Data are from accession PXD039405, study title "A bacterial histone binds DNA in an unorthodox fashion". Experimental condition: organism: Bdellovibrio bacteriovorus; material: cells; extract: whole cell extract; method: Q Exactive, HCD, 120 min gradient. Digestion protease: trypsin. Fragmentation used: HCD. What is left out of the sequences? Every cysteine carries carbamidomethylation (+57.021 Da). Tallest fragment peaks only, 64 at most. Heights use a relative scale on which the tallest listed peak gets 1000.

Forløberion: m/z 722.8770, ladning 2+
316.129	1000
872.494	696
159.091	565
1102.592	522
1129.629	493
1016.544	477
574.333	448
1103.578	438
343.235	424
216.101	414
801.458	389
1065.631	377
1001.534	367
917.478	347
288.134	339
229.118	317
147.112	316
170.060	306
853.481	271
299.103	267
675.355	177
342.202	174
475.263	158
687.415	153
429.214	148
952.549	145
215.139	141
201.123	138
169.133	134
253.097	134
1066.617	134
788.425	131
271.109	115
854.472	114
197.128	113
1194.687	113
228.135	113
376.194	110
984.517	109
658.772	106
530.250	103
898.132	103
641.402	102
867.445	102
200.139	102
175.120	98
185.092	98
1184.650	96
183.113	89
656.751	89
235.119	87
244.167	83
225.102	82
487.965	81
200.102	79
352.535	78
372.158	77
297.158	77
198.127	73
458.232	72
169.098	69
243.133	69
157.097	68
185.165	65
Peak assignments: 147.112 [y(1)]; 343.235 [y(3)]; 675.355 [y(6)]; 917.478 [y(8)]; 1016.544 [y(9)]; 1129.629 [y(10)]; 316.129 [b(2)]; 429.214 [b(3)]; 853.481 [y(8)-CH4SO]; 952.549 [y(9)-CH4SO]; 1065.631 [y(10)-CH4SO]; 288.134 [a(2)]; 342.202 [int ELV]; 159.091 [immonium W]
Proposed peptides: {"WELVELM(+15.99)GQPVK": "99%"}
Chemical formula: C66H105N15O19S
Theoretical neutral mass: 1443.7432 Da
Cleavages seen: 6 of 11
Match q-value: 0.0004
Source protein: DUF306 domain-containing protein (B9G79_06060, A0A1Z3ND80)
Organism: Bdellovibrio bacteriovorus
Measured neutral mass: 1443.739 Da
Order not shown by the fragments: W1-E2, E5-L6, M7-Q9, P10-V11